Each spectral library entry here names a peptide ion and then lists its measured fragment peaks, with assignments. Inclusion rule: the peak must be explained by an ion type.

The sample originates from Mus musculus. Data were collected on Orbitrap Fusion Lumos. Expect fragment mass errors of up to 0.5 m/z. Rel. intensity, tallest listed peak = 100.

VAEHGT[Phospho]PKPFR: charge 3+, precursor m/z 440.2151
- 143.1 | 33% "a2"
- 171.1 | 22% "b2"
- 175.2 | 50% "y1"
- 338.3 | 16% "b6²⁺"
- 419.3 | 100% "y3"
- 420.3 | 33% "y3 iso1"
- 461.4 | 37% "y8-H3PO4²⁺"
- 547.3 | 18% "y4"
- 644.4 | 46% "y5"
- 645.4 | 17% "y5 iso1"
- 727.4 | 16% "y6-H3PO4"
- 784.4 | 35% "y7-H3PO4"
- 785.4 | 19% "y7-H3PO4 iso1"
Probability correct: 99%

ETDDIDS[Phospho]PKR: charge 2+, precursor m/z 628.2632
- 157.1 | 24% "y1-H2O"
- 175.1 | 38% "y1"
- 203.2 | 20% "a2"
- 213.2 | 25% "b2-H2O"
- 231.1 | 22% "b2"
- 400.3 | 35% "y3"
- 443.2 | 22% "b4-H2O"
- 461.1 | 31% "b4"
- 469.2 | 36% "y4-H3PO4"
- 513.3 | 20% "y8²⁺"
- 584.3 | 100% "y5-H3PO4"
- 585.3 | 35% "y5-H3PO4 iso1"
- 697.4 | 32% "y6-H3PO4"
Probability correct: 99%

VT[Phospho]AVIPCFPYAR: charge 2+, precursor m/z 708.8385
- 136.1 | 13% "imm(Y)"
- 157.1 | 11% "y1-H2O"
- 175.1 | 16% "y1"
- 183.1 | 28% "b2-H3PO4"
- 229.1 | 7% "y2-NH3"
- 254.1 | 38% "b3-H3PO4"
- 353.2 | 6% "b4-H3PO4"
- 427.1 | 7% "y7²⁺"
- 489.2 | 8% "y4-NH3"
- 506.3 | 12% "y4"
- 653.2 | 7% "y5"
- 853.3 | 100% "y7"
- 854.4 | 46% "y7 iso1"
- 966.3 | 22% "y8"
- 967.4 | 10% "y8 iso1"
- 1136.5 | 7% "y10"
Probability correct: 95%